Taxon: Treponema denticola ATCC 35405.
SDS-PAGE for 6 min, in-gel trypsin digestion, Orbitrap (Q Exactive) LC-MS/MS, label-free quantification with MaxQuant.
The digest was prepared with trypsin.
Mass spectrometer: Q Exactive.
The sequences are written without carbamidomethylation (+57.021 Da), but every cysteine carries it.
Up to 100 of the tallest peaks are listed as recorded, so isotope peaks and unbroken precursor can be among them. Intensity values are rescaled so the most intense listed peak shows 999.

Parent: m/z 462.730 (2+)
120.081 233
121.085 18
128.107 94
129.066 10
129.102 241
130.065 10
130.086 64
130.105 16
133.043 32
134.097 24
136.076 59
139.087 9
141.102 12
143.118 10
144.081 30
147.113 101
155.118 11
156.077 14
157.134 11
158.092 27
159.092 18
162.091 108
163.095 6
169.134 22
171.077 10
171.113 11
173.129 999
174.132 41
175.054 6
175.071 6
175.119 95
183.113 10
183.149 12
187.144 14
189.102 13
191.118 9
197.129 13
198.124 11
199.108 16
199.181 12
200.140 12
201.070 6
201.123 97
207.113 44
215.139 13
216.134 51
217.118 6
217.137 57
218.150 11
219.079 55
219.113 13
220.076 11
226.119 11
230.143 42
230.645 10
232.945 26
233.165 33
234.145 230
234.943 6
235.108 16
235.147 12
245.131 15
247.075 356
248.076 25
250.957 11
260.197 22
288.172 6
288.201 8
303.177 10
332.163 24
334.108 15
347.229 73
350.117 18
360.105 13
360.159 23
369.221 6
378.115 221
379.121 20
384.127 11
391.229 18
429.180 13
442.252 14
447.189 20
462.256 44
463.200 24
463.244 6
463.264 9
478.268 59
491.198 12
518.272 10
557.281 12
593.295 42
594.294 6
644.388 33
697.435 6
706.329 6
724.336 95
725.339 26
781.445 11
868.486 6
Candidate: SIMDMISK - 0.99
Modifications: none; Formula: C38H69N9O13S2; Share of listed intensity explained: 66%; Cleavages seen: 6 of 7; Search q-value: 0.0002; Protein match: Lipoprotein (TDE_0803, Q73PJ6); Organism: Treponema denticola; Precursor neutral mass: 923.445 Da
Explained peaks:
129.102: y1-H2O+
130.086: y1-NH3+
130.105: y1-H2O+ iso1
147.113: y1+
173.129: a2+
174.132: a2+ iso1
183.113: b2-H2O+
201.123: b2+
216.134: y2-H2O+
217.118: y2-NH3+
217.137: internal IM-CO
219.079: internal MD-CO
234.145: y2+
235.147: y2+ iso1
245.131: internal IM
247.075: internal MD
248.076: internal MD iso1
332.163: b3+
347.229: y3+
360.159: internal IMD
378.115: internal MDM
379.121: internal MDM iso1
429.180: b4-H2O+
447.189: b4+
478.268: y4+
491.198: internal IMDM
593.295: y5+
594.294: y5+ iso1
706.329: y6-H2O+
724.336: y6+
725.339: y6+ iso1